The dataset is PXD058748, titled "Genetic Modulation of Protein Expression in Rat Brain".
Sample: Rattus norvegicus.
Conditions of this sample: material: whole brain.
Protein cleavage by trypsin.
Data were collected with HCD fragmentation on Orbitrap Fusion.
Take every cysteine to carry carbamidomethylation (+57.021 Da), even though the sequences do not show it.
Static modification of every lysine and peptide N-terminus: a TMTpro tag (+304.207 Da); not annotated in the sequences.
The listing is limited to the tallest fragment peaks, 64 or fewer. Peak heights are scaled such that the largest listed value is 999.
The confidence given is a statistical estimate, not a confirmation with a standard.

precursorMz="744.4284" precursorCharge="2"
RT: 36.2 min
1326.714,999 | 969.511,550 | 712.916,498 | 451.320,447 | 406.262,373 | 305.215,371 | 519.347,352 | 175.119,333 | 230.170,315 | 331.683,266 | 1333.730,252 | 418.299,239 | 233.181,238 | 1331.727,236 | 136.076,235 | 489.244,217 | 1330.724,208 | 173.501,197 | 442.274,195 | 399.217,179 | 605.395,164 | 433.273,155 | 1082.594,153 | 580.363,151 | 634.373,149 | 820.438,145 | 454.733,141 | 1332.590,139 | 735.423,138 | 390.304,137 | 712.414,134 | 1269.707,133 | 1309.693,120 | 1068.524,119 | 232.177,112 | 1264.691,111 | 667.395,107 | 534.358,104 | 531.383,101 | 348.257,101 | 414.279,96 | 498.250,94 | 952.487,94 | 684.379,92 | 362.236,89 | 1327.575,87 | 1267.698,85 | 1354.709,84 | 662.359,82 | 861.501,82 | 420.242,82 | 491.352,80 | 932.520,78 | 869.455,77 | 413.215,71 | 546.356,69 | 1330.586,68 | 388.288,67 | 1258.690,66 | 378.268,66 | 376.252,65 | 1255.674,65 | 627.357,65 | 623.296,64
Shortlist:
1. TLPTSGPQNLR (0.99)
Mods: only the fixed ones; Chemical formula: C58[13C]7H111N17[15N]2O20; Error: -0.4 ppm; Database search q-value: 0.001
Fragment matches: 175.119: y1; 305.215: cleaved tag; 378.268: a1; 406.262: b1; 491.352: a2; 519.347: b2; 627.357: y5; 684.379: y6; 735.423: precursor-H2O++; 861.501: b6; 952.487: y9-NH3; 969.511: y9; 1082.594: y10